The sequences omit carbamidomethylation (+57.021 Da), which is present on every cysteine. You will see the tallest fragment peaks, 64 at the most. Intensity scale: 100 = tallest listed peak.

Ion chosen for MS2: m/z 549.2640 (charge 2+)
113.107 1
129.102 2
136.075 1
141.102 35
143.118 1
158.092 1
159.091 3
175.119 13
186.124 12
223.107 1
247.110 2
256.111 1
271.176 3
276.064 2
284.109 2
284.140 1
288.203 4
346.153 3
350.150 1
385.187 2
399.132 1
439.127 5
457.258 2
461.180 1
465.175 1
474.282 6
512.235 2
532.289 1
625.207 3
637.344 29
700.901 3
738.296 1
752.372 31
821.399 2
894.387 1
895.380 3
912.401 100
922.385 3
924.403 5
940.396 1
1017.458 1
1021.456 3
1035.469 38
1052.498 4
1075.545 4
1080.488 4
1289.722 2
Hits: {"VCNSYWIR": "99%"}
Monoisotopic mass: 1096.5124 Da
Mass error: +1.0 ppm
Matched intensity: 19%
Bonds covered: 4 of 7
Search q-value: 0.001
What each peak is: 175.119 (y1), 288.203 (y2), 474.282 (y3), 637.344 (y4), 461.180 (b4), 158.092 (y1-NH3), 271.176 (y2-NH3), 457.258 (y3-NH3), 821.399 (y6-NH3), 346.153 (a3), 136.075 (immonium Y), 159.091 (immonium W)

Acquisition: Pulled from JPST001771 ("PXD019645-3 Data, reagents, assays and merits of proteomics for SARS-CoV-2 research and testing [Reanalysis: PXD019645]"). Conditions of this sample: material: cells. Digestion enzyme: trypsin. Recorded on Orbitrap Fusion Lumos.